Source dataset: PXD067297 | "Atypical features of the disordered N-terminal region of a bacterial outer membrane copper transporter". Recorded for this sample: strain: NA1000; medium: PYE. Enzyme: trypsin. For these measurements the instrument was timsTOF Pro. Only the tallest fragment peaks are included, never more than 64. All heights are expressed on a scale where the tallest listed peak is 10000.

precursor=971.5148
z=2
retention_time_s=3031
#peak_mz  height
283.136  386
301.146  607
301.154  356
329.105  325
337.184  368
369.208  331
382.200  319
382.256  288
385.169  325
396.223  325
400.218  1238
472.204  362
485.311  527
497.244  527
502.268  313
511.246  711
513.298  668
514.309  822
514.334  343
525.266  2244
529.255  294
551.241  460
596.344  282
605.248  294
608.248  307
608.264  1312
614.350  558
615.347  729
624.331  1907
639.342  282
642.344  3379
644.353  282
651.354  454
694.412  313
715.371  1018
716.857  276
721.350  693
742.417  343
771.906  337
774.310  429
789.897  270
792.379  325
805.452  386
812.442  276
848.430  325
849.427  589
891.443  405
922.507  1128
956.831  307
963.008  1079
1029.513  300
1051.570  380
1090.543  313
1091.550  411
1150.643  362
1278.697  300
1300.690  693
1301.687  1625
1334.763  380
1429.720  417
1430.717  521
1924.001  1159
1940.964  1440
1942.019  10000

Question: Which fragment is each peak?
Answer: y5 (551.241), y6 (608.264), y7 (721.350), y8 (792.379), y9 (891.443), y11 (1090.543), y13 (1300.690), y14 (1429.720), y14 2+ (715.371), y15 2+ (771.906), b4 (301.154), b5 (400.218), b6 (513.298), b7 (642.344), b11 (1051.570), b12 (1150.643), b14 (1334.763), y16-H2O 2+ (812.442), b4-H2O (283.136), b7-H2O (624.331), a7 (614.350), precursor-NH3 2+ (963.008), precursor (1942.019), y11 13C (1091.550), y14 13C (1430.717)

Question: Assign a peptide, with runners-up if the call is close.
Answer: GGSVVLEPLAQVALGSDSSR (0.99)

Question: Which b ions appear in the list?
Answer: b4, b5, b6, b7, b11, b12 and b14.

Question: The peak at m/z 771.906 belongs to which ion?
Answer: mz=771.906; ion=y15 2+; description=the last 15 residues (LEPLAQVALGSDSSR), charge 2+